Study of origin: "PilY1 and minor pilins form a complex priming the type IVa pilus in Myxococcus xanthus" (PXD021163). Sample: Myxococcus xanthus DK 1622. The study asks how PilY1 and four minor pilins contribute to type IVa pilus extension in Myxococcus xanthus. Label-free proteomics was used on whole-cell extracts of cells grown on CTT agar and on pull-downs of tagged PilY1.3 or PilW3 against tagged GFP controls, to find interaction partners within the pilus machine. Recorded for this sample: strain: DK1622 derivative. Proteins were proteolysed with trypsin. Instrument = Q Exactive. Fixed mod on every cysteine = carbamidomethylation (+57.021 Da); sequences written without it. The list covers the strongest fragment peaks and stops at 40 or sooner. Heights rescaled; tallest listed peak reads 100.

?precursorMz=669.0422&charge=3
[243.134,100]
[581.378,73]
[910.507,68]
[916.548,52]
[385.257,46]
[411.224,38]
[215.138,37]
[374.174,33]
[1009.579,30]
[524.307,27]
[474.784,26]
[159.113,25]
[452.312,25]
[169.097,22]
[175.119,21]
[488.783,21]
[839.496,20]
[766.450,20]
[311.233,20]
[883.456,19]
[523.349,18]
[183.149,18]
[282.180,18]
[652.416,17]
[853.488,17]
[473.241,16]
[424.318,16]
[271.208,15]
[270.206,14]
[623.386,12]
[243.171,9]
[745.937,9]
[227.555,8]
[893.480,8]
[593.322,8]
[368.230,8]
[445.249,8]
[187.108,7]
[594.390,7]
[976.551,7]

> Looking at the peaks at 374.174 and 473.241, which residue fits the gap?
The gap amounts to 99.067; the matching residue is valine (V) at residue mass 99.068.

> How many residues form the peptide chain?
Peptide length = 19 residues.

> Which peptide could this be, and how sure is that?
1. LEMVPALELVGSNAPVPIR (0.99)

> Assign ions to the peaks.
y1 = 175.12; y3 = 385.26; y5 = 581.38; y6 = 652.42; y7 = 766.45; y8 = 853.49; y9 = 910.51; y10 = 1009.58; b2 = 243.13; b3 = 374.17; b4 = 473.24; b8 = 883.46; y3-NH3 = 368.23; y9-NH3 = 893.48; a2 = 215.14; a4 = 445.25; internal PA = 169.10; internal PAL = 282.18; internal PALE = 411.22; internal PALEL = 524.31

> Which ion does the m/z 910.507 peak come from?
m/z 910.507 = y9; the last 9 residues (GSNAPVPIR), charge 1+.

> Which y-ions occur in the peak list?
y1, y3, y5, y6, y7, y8, y9 and y10.